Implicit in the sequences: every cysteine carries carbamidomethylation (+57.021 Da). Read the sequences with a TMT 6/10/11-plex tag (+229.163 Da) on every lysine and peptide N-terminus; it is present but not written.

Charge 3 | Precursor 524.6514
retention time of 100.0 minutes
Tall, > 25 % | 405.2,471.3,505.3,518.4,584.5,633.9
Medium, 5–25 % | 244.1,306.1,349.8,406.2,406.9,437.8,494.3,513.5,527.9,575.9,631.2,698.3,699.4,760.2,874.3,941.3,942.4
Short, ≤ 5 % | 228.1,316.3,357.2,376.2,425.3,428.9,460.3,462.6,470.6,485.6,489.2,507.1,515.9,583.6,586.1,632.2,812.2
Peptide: ELIINEILVMR
Confidence: firm
Modified residues: only the fixed ones | Elemental formula: C68[13C]4H127N16[15N]O19S | Precursor mass error: +0.3 ppm | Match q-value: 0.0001 | Neutral mass: 1570.932 Da | Residues the ladder does not order: E1-I3, M10-R11
Labelled peaks:
ion	m/z
y2	306.1
y3	405.2
y5	631.2
y5++	316.3
y6	760.2
y7	874.3
y7++	437.8
y8++	494.3
b4	698.3
b4++	349.8
b5	812.2
b5++	406.9
b6	941.3
b6++	471.3
b7++	527.9
b8++	584.5
b9++	633.9
y3 isotope	406.2
y5 isotope	632.2
b6 isotope	942.4

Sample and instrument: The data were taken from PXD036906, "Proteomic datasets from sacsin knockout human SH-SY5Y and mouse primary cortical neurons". The analysed material came from Mus musculus. The enzyme used for digestion was trypsin. The experiment used CID for fragmentation. Fragments were measured at unit resolution, so match them within 0.5 m/z.